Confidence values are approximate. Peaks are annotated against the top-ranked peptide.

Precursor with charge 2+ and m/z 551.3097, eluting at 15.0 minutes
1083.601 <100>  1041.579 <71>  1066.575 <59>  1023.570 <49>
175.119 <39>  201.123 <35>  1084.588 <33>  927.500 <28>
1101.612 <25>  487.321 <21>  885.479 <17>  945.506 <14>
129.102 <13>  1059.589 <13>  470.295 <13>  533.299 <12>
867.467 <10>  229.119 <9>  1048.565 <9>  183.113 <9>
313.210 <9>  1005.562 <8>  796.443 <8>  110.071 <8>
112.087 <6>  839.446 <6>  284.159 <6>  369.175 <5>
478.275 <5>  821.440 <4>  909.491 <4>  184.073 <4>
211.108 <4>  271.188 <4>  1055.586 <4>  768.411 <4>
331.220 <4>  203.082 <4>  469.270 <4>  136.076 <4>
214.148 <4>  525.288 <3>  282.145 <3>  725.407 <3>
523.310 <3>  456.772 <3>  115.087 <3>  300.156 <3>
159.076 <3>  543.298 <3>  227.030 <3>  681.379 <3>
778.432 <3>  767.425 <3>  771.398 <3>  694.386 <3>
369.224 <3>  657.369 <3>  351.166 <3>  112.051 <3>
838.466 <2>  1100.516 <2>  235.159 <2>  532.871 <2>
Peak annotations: 175.119 y1, 331.220 y2, 487.321 y3, 229.119 b2, 300.156 b3, 771.398 b7, 927.500 b8, 313.210 y2-H2O, 470.295 y3-NH3, 478.275 y8-NH3(2+), 211.108 b2-H2O, 282.145 b3-H2O, 369.175 b4-H2O, 909.491 b8-H2O, 201.123 a2, 1101.612 precursor, 112.087 imm R-NH3
Candidates, best first: {"EVASIDRRR": "fairly confident"}
Formula: C44H80N18O15
Error: -0.2 ppm
Matched intensity: 29%

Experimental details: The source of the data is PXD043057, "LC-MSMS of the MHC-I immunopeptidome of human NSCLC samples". The sample comes from Homo sapiens. Sample details: material: lung tumor tissue; clinical group: non-small cell lung carcinoma; extract: MHC class I immunoprecipitation (W6/32), eluted peptides. The spectra come from peptides that were not subjected to protease digestion. These spectra were measured on orbitrap.